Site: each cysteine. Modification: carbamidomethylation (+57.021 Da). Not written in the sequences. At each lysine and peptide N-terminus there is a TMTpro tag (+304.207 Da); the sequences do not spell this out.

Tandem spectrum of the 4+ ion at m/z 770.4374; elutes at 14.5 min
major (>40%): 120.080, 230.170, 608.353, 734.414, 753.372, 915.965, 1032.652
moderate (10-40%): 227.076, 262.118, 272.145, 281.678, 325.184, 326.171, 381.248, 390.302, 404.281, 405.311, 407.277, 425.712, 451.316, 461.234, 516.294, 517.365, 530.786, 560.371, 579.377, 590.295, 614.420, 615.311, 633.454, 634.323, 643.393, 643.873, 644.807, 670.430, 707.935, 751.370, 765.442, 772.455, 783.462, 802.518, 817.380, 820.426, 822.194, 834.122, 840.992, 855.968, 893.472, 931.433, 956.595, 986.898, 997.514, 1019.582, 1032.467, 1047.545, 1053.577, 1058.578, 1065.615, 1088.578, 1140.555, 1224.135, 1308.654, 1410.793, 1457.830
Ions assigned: y1 +K 451.316; y2 +Q 579.377; y4 +DA 765.442; b4 753.372; b9²⁺ 783.462; b13²⁺ 1019.582; y2-NH3²⁺ 281.678; int. DPL 326.171; int. PAIV 381.248; imm. F 120.080
Top candidate: EGFDPAIVKDPLFYLDAQK, 90%
Molecular formula: C126[13C]21H227N25[15N]6O39; Monoisotopic mass: 3077.7259 Da; Precursor error: -1.8 ppm; Protein: Long-chain fatty acid transport protein 4 (SLC27A4, Q6P1M0); Taxon: Homo sapiens; Residues whose order the peaks leave open: E1-D4, P5-K9, D10-F13, Y14-L15, D16-A17

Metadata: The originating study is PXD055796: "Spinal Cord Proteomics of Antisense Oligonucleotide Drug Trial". Organism(s): Homo sapiens. Sample conditions: run type: fraction series; material: spinal cord tissue; extract: high-pH reversed-phase peptide fraction; fraction: 05. The digest was prepared with trypsin. The instrument in this experiment was Orbitrap Astral; ions were fragmented by HCD.